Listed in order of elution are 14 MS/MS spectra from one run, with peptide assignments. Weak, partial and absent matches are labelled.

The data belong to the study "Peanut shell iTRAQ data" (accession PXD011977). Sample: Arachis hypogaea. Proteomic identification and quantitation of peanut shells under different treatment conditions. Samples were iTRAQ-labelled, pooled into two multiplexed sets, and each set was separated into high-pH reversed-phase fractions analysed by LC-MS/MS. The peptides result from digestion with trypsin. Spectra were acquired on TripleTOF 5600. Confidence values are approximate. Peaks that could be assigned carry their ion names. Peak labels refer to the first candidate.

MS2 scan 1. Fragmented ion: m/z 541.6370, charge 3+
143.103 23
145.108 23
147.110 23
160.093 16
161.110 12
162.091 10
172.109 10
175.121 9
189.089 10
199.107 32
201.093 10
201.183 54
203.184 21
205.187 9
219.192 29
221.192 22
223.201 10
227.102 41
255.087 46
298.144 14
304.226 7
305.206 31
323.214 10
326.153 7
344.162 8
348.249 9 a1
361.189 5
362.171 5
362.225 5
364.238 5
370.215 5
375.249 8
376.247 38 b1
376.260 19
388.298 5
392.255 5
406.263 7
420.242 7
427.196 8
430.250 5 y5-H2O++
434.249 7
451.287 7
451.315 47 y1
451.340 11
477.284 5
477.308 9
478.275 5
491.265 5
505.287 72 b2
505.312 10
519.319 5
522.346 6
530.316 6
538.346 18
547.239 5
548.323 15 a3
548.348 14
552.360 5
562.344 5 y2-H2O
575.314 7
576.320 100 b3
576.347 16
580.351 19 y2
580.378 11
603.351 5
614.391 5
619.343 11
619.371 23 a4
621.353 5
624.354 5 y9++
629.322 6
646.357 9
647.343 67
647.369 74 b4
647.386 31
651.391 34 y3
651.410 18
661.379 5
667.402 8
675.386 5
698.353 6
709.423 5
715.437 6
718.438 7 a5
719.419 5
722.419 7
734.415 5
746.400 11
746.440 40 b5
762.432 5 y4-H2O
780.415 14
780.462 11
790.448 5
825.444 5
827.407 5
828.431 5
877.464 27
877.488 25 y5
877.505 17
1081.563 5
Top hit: [iTRAQ8plex]-AEAAVPEAEK[iTRAQ8plex]
Conf.: fairly high, 95%
Other candidates: -
Modifications: an iTRAQ 8-plex tag on the N-terminus and an iTRAQ 8-plex tag on K10; Measured neutral mass: 1621.889 Da

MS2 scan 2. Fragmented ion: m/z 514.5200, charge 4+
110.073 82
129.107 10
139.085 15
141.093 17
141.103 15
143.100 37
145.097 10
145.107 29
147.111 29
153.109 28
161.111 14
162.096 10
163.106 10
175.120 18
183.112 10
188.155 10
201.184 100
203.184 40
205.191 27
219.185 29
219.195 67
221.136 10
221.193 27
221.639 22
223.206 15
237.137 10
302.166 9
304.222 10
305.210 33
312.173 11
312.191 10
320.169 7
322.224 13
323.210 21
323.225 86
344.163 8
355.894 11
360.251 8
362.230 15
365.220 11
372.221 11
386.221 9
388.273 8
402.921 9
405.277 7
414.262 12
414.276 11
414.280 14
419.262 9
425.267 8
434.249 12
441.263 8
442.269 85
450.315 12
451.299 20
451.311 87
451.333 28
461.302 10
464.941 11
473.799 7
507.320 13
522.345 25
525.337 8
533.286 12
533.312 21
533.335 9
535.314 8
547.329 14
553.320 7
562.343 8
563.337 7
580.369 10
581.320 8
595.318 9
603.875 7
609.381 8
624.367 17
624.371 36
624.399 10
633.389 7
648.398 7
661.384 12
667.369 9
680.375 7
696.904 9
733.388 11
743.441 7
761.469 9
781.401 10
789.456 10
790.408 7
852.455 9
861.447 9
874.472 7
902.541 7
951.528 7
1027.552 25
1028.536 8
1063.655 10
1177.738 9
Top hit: unidentified
Measured neutral mass: 2054.051 Da

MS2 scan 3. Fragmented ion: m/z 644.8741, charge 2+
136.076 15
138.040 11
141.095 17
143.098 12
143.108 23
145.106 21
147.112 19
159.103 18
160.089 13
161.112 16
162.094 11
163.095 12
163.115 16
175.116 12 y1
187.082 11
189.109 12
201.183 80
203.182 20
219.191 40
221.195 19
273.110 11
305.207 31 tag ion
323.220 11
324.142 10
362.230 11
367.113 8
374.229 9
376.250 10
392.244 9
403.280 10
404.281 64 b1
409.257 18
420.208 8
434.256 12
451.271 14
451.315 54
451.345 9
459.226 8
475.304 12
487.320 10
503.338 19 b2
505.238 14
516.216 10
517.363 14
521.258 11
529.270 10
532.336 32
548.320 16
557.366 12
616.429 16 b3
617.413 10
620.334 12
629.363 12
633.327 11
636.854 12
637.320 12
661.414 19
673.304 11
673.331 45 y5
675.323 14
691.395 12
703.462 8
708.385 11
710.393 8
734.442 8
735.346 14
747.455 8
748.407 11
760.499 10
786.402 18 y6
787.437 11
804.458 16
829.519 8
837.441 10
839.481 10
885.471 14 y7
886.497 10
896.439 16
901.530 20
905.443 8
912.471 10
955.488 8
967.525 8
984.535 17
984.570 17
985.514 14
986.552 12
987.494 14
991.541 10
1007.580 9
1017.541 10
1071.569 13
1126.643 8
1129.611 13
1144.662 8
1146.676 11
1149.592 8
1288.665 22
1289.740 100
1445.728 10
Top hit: [iTRAQ8plex]-VVLHHSHR
Conf.: very low, 30%
Other candidates: -
Measured neutral mass: 1287.734 Da

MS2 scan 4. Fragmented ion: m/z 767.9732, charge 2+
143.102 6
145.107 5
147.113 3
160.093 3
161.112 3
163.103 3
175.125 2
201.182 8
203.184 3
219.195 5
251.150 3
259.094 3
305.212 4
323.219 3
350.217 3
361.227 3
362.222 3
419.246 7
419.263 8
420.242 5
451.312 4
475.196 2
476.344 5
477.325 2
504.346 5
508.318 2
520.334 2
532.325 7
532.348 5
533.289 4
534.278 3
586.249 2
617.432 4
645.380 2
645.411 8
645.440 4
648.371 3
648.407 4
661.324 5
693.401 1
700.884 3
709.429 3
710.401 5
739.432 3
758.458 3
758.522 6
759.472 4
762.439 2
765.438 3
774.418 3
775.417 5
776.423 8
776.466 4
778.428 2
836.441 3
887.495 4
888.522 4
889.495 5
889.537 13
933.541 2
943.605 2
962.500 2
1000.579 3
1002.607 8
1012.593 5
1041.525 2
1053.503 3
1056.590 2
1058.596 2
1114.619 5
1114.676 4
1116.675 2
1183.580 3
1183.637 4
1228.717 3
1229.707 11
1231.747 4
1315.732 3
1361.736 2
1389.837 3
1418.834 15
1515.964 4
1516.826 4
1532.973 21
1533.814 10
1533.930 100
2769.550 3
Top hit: unknown
Measured neutral mass: 1533.932 Da

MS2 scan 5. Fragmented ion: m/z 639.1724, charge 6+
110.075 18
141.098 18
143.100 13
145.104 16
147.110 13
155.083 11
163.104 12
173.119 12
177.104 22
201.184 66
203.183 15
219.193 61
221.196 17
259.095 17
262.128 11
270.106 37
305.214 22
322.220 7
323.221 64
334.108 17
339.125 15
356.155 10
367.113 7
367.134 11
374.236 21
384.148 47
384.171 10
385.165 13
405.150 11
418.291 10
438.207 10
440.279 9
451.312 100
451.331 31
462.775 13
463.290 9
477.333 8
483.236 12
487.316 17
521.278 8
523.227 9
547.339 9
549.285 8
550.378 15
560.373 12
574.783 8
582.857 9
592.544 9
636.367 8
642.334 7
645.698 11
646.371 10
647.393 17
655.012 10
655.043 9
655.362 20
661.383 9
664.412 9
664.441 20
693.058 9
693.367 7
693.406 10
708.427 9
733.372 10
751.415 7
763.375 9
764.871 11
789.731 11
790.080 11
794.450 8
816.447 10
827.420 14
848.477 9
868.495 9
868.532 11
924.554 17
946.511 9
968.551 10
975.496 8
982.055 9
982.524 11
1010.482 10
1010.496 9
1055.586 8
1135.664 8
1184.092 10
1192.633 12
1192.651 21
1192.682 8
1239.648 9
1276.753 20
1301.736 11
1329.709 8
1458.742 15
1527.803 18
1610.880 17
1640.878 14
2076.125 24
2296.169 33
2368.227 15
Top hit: unassigned
Measured neutral mass: 3828.991 Da

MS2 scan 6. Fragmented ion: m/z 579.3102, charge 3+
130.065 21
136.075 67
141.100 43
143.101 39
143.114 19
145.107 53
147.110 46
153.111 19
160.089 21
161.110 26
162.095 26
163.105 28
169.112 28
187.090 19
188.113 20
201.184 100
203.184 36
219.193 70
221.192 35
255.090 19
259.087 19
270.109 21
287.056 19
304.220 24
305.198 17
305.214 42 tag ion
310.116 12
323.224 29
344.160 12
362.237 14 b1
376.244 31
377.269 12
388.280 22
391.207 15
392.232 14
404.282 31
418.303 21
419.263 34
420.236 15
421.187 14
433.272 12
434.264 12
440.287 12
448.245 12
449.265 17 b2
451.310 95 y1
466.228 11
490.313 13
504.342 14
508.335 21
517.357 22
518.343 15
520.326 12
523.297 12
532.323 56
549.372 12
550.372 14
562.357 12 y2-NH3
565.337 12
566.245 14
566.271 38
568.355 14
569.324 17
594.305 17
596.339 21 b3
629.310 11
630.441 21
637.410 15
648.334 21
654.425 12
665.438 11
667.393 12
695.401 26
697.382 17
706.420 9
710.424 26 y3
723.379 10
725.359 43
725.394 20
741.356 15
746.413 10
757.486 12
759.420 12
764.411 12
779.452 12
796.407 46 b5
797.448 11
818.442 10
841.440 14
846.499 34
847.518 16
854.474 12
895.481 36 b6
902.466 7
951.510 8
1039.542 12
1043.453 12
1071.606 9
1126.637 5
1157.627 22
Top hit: [iTRAQ8plex]-GSFEAVMMQK[iTRAQ8plex]
Conf.: medium, 80%
Other candidates: -
Measured neutral mass: 1734.909 Da

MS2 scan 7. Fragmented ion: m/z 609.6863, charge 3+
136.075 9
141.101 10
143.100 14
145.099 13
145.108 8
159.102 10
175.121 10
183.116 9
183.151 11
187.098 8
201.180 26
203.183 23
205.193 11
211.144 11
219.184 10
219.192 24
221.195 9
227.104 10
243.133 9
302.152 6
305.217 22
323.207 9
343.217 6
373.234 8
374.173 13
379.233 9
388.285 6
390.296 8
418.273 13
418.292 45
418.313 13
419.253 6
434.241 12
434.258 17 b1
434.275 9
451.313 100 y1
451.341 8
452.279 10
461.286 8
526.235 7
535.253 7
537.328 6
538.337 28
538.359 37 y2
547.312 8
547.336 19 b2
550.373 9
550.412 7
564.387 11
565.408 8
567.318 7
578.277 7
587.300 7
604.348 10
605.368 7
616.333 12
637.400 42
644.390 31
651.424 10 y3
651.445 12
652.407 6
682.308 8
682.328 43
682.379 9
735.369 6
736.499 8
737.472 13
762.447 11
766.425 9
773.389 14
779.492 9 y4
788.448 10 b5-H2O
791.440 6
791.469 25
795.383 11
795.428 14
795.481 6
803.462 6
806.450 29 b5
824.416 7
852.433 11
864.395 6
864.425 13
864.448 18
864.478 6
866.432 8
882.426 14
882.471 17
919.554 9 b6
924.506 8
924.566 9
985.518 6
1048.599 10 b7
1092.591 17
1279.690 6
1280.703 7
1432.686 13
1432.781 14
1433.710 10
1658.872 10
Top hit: [iTRAQ8plex]-ELSTALEQLSK[iTRAQ8plex]
Conf.: fairly high, 95%
Other candidates: -
Modifications: an iTRAQ 8-plex tag on the N-terminus and an iTRAQ 8-plex tag on K11; Measured neutral mass: 1826.037 Da

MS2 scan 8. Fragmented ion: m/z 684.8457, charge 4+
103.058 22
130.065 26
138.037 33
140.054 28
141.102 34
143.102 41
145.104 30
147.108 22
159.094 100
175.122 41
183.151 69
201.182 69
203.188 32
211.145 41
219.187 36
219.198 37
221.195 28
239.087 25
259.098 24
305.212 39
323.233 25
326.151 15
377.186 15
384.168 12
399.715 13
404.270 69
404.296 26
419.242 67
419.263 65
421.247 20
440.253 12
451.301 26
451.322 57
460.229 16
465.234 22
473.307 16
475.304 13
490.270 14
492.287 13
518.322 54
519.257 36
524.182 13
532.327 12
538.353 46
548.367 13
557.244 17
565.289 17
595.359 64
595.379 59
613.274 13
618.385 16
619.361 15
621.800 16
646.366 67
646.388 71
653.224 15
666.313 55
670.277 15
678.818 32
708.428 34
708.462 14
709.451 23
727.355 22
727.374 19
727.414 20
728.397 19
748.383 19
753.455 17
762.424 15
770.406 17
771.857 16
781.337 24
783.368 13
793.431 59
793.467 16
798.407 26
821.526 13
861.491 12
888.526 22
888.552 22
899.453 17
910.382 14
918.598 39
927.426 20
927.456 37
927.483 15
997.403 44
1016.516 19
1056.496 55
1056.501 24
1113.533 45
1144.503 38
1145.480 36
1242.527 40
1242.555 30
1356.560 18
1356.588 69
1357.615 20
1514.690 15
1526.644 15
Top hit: no peptide assigned
Measured neutral mass: 2735.354 Da

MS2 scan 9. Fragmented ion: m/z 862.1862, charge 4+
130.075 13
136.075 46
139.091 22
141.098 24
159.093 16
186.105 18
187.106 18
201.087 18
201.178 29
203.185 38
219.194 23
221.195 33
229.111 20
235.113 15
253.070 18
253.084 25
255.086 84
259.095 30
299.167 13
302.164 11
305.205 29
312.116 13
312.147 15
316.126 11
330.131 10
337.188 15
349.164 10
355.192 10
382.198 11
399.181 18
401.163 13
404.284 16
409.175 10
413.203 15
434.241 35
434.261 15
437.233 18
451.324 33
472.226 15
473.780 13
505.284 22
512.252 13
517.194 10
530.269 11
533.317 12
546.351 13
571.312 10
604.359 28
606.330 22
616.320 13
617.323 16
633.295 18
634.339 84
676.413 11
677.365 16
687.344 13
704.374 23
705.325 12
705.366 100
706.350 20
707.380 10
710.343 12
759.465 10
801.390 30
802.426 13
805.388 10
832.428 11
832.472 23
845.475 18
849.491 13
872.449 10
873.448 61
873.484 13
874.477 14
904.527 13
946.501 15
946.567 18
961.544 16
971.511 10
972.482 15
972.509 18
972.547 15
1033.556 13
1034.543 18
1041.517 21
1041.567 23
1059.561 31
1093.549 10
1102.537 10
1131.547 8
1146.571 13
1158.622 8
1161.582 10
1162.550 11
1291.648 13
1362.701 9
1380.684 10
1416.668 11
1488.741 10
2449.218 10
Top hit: no confident match
Measured neutral mass: 3444.716 Da

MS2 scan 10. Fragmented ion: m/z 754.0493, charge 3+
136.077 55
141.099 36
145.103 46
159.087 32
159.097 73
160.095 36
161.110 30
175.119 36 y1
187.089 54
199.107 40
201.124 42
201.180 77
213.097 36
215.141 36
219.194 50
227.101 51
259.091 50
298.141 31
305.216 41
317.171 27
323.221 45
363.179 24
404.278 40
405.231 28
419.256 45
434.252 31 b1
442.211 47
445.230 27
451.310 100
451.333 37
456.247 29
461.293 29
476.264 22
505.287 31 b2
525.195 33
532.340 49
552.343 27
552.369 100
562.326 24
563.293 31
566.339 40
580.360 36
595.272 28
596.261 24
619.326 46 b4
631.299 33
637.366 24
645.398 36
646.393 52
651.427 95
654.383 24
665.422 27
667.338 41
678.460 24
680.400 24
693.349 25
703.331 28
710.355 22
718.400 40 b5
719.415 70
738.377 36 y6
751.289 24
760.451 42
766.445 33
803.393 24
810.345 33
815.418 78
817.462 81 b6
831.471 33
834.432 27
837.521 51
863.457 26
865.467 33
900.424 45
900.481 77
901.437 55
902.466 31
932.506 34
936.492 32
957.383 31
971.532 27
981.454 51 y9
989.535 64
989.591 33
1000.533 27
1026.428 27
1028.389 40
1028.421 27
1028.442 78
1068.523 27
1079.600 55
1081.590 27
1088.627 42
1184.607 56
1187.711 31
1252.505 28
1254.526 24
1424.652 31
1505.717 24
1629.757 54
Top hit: [iTRAQ8plex]-EAGGVVFDLSGADFDITSR
Conf.: medium, 80%
Other candidates: -
Measured neutral mass: 2259.126 Da

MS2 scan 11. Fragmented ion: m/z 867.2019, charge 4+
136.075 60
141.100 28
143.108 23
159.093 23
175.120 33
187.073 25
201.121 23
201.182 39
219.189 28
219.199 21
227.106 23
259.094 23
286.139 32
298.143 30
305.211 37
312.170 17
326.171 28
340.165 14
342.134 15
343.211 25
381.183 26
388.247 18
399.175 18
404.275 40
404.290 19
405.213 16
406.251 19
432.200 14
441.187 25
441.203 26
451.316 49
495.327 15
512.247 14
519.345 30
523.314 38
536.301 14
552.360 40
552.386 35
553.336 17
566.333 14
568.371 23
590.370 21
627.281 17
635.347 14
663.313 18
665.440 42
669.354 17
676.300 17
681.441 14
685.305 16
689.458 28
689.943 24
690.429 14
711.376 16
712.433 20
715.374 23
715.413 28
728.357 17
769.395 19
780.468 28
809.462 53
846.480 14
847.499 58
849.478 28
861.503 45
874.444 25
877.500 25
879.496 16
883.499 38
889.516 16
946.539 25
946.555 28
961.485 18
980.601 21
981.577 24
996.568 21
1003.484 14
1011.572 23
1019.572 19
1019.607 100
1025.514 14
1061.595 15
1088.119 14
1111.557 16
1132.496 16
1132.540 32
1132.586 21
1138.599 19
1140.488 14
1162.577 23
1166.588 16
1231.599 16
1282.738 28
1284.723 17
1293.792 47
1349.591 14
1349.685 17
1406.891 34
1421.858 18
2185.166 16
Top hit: none found
Measured neutral mass: 3464.778 Da

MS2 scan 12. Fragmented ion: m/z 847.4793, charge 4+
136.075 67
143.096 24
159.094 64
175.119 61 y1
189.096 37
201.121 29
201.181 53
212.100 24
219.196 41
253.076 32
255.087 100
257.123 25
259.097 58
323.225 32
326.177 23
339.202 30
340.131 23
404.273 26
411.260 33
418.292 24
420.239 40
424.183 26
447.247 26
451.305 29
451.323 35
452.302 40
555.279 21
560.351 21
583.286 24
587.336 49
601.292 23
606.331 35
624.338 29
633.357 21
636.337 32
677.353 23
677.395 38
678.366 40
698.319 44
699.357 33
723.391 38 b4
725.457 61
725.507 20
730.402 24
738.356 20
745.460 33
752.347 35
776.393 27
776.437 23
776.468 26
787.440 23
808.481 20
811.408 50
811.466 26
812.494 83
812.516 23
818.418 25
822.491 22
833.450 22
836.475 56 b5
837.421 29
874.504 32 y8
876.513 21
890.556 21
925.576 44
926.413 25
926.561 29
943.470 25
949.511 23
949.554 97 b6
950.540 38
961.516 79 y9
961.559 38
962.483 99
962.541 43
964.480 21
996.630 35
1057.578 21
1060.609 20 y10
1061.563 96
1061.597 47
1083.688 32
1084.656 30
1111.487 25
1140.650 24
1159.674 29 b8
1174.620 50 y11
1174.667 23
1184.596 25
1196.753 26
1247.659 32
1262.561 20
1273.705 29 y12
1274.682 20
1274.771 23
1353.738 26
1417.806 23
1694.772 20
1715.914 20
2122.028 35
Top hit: [iTRAQ8plex]-TTESLLPLLQLSDSPTIVNVSSSLGILER
Conf.: fairly high, 90%
Other candidates: -
Modifications: an iTRAQ 8-plex tag on the N-terminus; Protein: (+)-neomenthol dehydrogenase (Ahy_A02g009450, A0A445EH16); Measured neutral mass: 3385.888 Da

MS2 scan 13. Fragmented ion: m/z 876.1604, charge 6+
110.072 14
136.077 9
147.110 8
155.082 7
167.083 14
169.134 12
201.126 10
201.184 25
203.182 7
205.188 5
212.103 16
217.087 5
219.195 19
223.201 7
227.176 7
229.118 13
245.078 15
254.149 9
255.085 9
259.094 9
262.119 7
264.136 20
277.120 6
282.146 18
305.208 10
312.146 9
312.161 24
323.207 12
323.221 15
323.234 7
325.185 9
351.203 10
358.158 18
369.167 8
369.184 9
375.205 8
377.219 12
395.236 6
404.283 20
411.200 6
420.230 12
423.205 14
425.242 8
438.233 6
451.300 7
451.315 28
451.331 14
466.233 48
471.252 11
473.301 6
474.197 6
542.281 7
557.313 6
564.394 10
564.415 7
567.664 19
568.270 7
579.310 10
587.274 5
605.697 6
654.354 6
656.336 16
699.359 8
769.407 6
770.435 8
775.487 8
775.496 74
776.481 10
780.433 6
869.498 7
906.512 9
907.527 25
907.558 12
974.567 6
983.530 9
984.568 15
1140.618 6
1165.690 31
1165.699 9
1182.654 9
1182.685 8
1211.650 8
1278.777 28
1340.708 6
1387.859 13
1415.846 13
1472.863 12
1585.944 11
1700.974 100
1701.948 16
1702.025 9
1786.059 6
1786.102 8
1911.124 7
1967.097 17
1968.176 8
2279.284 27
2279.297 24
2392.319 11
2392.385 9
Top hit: unknown
Measured neutral mass: 5250.919 Da

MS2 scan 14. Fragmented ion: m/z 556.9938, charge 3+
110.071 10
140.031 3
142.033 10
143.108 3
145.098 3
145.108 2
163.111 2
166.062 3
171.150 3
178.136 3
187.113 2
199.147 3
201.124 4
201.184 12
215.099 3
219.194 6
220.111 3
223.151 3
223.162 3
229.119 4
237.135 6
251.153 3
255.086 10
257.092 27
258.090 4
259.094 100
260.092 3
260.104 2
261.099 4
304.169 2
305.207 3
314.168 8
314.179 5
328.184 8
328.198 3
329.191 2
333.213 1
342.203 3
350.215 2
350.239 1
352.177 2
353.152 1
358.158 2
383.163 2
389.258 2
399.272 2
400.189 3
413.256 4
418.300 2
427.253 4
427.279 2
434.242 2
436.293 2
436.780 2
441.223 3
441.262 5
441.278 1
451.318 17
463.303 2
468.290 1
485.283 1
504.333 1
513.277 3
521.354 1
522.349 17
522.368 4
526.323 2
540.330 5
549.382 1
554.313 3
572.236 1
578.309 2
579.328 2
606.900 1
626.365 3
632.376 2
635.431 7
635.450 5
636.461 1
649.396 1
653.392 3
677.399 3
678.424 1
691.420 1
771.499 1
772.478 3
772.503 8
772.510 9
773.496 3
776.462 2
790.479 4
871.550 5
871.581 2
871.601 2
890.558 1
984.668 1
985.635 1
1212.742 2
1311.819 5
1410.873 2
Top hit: unassigned
Measured neutral mass: 1667.960 Da